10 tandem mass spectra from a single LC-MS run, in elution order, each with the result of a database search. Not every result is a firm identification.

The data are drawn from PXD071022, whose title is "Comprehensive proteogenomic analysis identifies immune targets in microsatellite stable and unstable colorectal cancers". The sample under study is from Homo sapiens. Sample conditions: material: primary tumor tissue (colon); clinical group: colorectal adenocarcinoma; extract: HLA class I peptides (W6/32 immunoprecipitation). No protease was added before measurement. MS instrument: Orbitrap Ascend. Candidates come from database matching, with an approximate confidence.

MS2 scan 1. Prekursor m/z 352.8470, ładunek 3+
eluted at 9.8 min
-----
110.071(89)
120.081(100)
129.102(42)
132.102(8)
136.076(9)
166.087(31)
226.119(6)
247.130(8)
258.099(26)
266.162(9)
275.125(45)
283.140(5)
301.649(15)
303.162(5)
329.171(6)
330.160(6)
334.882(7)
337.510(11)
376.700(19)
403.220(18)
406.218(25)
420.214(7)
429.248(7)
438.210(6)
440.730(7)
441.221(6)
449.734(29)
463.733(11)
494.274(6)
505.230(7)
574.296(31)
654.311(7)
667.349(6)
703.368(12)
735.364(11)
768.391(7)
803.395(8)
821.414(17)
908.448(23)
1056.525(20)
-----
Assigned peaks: y1 +F = 166.087, y6 = 654.311, b2 +HH = 275.125, b3 +K = 403.220, b6 +GDK = 703.368, a2 = 247.130, prec = 1056.525, HK internal = 266.162, KGDK internal = 429.248, HKGD internal = 438.210, imm(H) = 110.071, imm(F) = 120.081
Top candidate: HHKGDKTSF, high, 98%

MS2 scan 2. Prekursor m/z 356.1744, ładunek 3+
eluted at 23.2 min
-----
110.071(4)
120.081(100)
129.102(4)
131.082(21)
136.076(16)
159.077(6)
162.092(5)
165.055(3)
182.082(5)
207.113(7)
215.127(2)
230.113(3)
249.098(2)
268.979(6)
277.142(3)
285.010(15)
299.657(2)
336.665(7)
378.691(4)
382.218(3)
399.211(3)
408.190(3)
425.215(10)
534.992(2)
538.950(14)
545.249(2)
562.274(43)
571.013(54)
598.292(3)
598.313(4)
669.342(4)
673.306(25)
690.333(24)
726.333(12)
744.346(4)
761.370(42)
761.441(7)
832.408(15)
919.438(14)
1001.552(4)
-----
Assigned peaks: y1 +Y = 182.082, y3 +RS = 425.215, y4 +H = 562.274, y5 +Q = 690.333, y6 +A = 761.370, y7 +A = 832.408, y8 +S = 919.438, y3-NH3 = 408.190, y4-NH3 = 545.249, y5-NH3 = 673.306, y5-H2O(2+) = 336.665, y6-NH3 = 744.346, a2 = 207.113, SA-CO internal = 131.082, SA internal = 159.077, SAA internal = 230.113, imm(H) = 110.071, imm(F) = 120.081, imm(Y) = 136.076
Top candidate: FSAAQHRSY, high, 99%

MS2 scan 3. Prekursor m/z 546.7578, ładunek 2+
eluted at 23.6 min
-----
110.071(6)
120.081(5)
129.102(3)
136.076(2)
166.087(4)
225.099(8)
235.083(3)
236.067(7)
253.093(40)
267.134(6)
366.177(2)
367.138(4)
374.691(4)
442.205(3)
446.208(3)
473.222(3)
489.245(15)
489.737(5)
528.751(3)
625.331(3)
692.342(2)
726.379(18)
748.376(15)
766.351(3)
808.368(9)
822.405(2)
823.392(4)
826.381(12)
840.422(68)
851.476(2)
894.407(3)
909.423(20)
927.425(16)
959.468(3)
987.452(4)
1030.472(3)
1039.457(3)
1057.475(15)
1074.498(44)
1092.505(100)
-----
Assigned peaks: y1 +F = 166.087, y2 +T = 267.134, y5 +RTT = 625.331, y6 +T = 726.379, y7 +N = 840.422, y8(2+) +H = 489.245, b2 +DH = 253.093, b3 +N = 367.138, b7 = 826.381, b8 +T = 927.425, y7-H2O = 822.405, y7-NH3 = 823.392, y8-H2O = 959.468, b2-H2O = 235.083, b7-H2O = 808.368, b8-H2O = 909.423, a2 = 225.099, prec = 1092.505, imm(H) = 110.071, imm(F) = 120.081
Top candidate: DHNTRTTTF, high, 99%

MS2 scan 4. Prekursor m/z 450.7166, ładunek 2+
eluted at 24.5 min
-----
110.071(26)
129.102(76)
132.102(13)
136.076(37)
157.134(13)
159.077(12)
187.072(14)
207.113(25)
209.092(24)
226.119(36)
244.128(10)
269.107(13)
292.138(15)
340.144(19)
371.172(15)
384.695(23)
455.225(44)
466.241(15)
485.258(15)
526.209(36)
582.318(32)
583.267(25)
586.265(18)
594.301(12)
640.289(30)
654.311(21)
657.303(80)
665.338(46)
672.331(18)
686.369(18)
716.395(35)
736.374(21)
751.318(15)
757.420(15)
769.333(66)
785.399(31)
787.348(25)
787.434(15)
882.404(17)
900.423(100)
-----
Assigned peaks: y1 +L = 132.102, y4 +HGE = 455.225, y5 +M = 586.265, y6 +A = 657.303, y7 +K = 785.399, b2 +DK = 244.128, b5 +AMH = 583.267, b5(2+) = 292.138, b6 +G = 640.289, b7 +E = 769.333, b2-H2O = 226.119, b7-H2O = 751.318, prec = 900.423, AMH internal = 340.144, imm(H) = 110.071
Top candidate: DKAMHGEL, high, 99%

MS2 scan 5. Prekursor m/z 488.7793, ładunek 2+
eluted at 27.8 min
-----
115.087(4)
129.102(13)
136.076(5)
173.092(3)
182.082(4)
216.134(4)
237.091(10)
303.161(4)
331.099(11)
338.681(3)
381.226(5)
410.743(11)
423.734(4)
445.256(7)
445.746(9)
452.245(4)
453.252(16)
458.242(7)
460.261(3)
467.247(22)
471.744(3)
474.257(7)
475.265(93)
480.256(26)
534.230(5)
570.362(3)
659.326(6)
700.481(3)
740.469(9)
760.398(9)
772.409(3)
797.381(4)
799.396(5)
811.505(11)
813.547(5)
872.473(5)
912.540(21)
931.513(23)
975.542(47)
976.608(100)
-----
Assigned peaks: y2 +AM[Oxidation] = 237.091, b5 = 570.362, b7 +GI = 740.469, b8 +A = 811.505, y2-CH4SO = 173.092, prec-NH3(2+) = 480.256
Top candidate: KKAEIGIAM[Oxidation], fairly high, 90%

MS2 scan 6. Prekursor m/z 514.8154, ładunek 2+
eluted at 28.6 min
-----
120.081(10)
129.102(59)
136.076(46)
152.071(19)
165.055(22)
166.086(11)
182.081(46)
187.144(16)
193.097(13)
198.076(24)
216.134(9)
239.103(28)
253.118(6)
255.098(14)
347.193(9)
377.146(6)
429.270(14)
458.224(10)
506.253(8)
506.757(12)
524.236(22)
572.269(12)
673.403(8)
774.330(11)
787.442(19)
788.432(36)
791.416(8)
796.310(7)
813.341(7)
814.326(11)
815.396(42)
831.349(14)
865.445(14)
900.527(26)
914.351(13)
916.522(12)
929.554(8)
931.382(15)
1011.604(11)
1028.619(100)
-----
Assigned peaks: y6 = 673.403, y7 +N = 787.442, y8 +L = 900.527, prec = 1028.619
Top candidate: KLNTAVRQV, fairly high, 90%

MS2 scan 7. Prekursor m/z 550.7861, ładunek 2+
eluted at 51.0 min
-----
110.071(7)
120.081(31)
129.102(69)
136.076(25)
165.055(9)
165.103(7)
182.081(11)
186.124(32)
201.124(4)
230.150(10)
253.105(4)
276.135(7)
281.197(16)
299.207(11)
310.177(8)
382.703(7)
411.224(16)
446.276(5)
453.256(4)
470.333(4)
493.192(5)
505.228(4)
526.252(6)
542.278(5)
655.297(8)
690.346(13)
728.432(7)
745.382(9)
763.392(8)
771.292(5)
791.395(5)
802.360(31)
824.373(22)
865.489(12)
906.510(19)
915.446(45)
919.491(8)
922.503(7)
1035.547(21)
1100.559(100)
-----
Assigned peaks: y1 +Y = 182.081, y2 +K = 310.177, y3 +T = 411.224, y4 +D = 526.252, y5 +E = 655.297, y6 +F = 802.360, y7 +L = 915.446, b2 +GK = 186.124, b3 +L = 299.207, b4 +F = 446.276, b6 +ED = 690.346, b7 +T = 791.395, b8 +K = 919.491, b3-H2O = 281.197, prec-NH3(2+) = 542.278, prec = 1100.559, TK internal = 230.150, FEDT internal = 493.192, LFED internal = 505.228, imm(F) = 120.081, imm(Y) = 136.076
Top candidate: GKLFEDTKY, high, 99%

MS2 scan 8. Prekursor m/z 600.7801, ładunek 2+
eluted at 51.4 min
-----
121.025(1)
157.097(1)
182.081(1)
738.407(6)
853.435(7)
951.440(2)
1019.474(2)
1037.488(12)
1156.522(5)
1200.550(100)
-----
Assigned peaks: y1 +Y = 182.081, y5 = 738.407, y6 +D = 853.435, b8 = 1019.474, y7-NH3 = 951.440, prec = 1200.550
Top candidate: TMDDRRLMY, fairly high, 90%

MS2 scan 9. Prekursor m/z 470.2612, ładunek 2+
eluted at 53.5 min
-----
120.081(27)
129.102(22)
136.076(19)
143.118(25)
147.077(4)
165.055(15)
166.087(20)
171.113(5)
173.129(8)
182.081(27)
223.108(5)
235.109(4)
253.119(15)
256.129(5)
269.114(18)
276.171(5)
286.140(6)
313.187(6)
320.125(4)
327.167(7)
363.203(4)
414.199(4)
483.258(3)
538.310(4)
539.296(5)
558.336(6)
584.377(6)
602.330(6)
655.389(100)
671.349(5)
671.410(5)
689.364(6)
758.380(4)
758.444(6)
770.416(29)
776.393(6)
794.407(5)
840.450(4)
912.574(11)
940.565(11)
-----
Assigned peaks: y1 +Y = 182.081, y2 +S = 269.114, y8 = 840.450, b6 = 584.377, b7 +S = 671.410, b8 +S = 758.444, imm(Y) = 136.076
Top candidate: VKGVSLSSY, medium, 80%; else VKKLSDSY, very low, 15%
Another sequence also explains some of the peaks.
Probably mixed in: FKSPAASSF/2 at m/z 471.24, with y1 = 166.087, y2 = 253.119, b2 = 276.171, b3 = 363.203, b6 = 602.330, b7 = 689.364, b8 = 776.393, y8 = 794.407

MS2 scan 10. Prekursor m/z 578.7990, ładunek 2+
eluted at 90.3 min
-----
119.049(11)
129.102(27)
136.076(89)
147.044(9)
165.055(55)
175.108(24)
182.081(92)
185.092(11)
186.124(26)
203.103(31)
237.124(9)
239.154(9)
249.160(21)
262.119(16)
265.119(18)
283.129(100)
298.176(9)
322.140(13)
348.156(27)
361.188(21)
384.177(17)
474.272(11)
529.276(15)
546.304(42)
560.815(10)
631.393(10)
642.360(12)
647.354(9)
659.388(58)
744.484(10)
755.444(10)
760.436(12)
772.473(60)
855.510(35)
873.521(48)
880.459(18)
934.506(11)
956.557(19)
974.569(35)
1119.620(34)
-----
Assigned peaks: y1 +Y = 182.081, imm(Y) = 136.076
Top candidate: TLEQVQLYY, low, 60%
Probably mixed in: GKFNVLLTTY/2 at m/z 578.32, with b2 = 186.124, y2 = 283.129, y3 = 384.177, b5 = 546.304, b6 = 659.388, b7 = 772.473, b8 = 873.521, b9 = 974.569